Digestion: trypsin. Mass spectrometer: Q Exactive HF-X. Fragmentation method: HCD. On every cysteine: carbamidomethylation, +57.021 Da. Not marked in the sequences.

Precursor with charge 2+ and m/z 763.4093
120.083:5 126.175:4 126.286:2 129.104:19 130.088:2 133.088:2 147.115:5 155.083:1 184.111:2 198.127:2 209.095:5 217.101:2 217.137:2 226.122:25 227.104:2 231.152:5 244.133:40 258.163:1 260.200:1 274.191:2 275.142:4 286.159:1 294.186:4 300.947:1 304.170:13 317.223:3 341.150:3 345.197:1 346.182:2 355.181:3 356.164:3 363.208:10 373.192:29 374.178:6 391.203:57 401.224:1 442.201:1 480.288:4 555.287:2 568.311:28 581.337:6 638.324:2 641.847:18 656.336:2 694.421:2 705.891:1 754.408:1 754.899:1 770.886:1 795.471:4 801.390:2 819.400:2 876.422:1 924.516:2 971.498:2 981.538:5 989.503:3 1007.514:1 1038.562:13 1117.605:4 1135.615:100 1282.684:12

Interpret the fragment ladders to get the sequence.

The precursor has m/z 763.4093 and charge 2+, which gives a neutral mass of 1524.804 Da.

From a start of water plus a proton (19.018), the y ions read from the C-terminal end:
y1 147.115: +128.097 = K
y2 260.200: +113.085 = L/I
y3 317.223: +57.023 = G
y4 480.288: +163.065 = Y
y5 581.337: +101.049 = T
y6 694.421: +113.084 = L/I
y7 795.471: +101.050 = T
y8 924.516: +129.045 = E
y9 981.538: +57.022 = G
y10 1038.562: +57.024 = G
y11 1135.615: +97.053 = P
y12 1282.684: +147.069 = F
End of the y ladder to MH+: 243.13 = a gap consistent with D + K, or R + S

The b-ion series, read from the N-terminus, with a start of 1.007 (one proton):
b2 244.133: +243.126 = a gap consistent with D + K, or R + S
b3 391.203: +147.070 = F

So far the sequence reads [gap 243.126]FPGGETLTYGLK, with masses in place of the unread parts. Each L may be isoleucine.

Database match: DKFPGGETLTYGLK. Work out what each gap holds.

243.126: DK, 243.122 by calculation
Total: 1524.782 Da calculated, 1524.804 Da from the precursor.

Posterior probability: 0.99
What each peak is: 147.12 = y1 | 260.20 = y2 | 317.22 = y3 | 480.29 = y4 | 581.34 = y5 | 694.42 = y6 | 795.47 = y7 | 924.52 = y8 | 981.54 = y9 | 1038.56 = y10 | 1135.62 = y11 | 568.31 = y11++ | 1282.68 = y12 | 641.85 = y12++ | 705.89 = y13++ | 244.13 = b2 | 391.20 = b3 | 129.10 = y1-H2O | 130.09 = y1-NH3 | 1117.61 = y11-H2O | 226.12 = b2-H2O | 227.10 = b2-NH3 | 373.19 = b3-H2O | 374.18 = b3-NH3 | 363.21 = a3 | 754.41 = precursor-H2O++ | 754.90 = precursor-NH3++ | 155.08 = internal-PG | 341.15 = internal-PGGE | 442.20 = internal-PGGET | 555.29 = internal-PGGETL | 120.08 = immonium F